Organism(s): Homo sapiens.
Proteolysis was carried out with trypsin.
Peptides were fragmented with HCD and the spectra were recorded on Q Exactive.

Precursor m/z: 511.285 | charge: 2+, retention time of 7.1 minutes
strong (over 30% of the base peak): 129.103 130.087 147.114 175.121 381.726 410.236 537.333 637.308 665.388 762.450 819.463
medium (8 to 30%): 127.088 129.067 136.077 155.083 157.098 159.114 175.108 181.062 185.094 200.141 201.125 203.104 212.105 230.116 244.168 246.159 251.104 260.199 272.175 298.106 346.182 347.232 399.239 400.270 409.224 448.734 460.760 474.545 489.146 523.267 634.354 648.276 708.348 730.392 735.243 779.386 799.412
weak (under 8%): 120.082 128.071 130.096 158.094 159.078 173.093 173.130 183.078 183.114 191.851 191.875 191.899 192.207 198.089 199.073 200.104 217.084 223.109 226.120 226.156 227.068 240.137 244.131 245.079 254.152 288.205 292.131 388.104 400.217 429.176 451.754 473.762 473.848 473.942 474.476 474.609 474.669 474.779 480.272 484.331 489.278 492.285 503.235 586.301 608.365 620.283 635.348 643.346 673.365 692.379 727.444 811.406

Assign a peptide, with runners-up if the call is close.
TTGPGAHRPK
Confidence in the match: firm, 99%

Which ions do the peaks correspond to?
  147.114 y1
  244.168 y2
  400.270 y3
  537.333 y4
  608.365 y5
  665.388 y6
  762.450 y7
  381.726 y7 2+
  819.463 y8
  410.236 y8 2+
  460.760 y9 2+
  203.104 b2
  129.103 y1-H2O
  130.087 y1-NH3
  226.156 y2-H2O
  451.754 y9-H2O 2+
  185.094 b2-H2O
  175.108 a2
  212.105 int(GPG)
  226.120 int(PGA)